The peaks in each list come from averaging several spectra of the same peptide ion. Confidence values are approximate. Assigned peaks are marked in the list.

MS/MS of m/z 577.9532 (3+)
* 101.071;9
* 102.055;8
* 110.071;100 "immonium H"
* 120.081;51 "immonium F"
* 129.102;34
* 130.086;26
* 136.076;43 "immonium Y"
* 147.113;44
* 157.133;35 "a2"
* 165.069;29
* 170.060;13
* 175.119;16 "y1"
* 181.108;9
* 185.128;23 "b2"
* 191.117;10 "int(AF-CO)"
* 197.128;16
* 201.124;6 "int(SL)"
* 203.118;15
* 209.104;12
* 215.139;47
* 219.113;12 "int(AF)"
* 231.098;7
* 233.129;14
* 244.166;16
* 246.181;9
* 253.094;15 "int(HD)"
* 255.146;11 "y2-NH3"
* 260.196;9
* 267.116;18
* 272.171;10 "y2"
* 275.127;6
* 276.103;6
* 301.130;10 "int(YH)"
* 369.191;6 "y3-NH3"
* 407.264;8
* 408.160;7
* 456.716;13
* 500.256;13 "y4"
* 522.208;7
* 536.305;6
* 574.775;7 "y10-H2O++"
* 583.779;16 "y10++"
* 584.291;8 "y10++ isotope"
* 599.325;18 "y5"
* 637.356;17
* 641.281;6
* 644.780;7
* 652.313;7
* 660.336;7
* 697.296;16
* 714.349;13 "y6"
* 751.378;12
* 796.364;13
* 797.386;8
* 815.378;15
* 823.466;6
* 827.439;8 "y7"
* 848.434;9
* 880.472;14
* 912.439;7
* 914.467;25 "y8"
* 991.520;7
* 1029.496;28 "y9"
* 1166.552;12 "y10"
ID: LAAFYHDSLDVNNPR
Confidence: confident, 99%
Monoisotopic mass: 1730.8376 Da | Explained intensity: 48% | Backbone bonds with an ion: 10 of 14 | Organism: Escherichia coli

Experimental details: Source organism: Escherichia coli. The technique used to fragment the peptides was HCD.